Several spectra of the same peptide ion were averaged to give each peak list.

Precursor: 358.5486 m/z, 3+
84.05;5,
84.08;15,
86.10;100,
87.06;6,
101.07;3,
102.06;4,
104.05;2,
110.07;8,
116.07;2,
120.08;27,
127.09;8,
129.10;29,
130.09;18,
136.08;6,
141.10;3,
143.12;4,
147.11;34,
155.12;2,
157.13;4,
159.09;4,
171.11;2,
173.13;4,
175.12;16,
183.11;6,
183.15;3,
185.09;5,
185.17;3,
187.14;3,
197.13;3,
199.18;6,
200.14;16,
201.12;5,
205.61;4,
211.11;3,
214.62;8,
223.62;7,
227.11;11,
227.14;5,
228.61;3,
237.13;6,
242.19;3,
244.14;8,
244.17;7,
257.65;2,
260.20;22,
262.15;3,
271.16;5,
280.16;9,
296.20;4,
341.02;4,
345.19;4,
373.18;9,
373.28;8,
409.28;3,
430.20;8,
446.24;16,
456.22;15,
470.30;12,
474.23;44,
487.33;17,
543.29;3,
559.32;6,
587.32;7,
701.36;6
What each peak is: y1 = 147.11 | y2 = 260.20 | y3 = 373.28 | y3^2+ = 187.14 | y4 = 487.33 | y4^2+ = 244.17 | b2 = 244.14 | b3 = 373.18 | b4 = 474.23 | b5 = 587.32 | b6 = 701.36 | y1-H2O = 129.10 | y1-NH3 = 130.09 | y2-H2O = 242.19 | y4-NH3 = 470.30 | b2-NH3 = 227.11 | b4-H2O = 456.22 | b4-H2O^2+ = 228.61 | a3 = 345.19 | a4 = 446.24 | a5 = 559.32 | Imm-E-H2O = 84.05 | Imm-K-NH3 = 84.08 | Imm-L/I = 86.10 | Imm-N = 87.06 | Imm-E = 102.06
Candidate sequences:
* SRETLNLLK - high, 99%
Mods: none
Elemental formula: C46H84N14O15
Calculated monoisotopic mass: 1072.6241 Da
Explained intensity: 66%
Organism: Escherichia coli
Order taken from the database: S1-R2

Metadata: The sample material stems from Escherichia coli. Frag. method: HCD.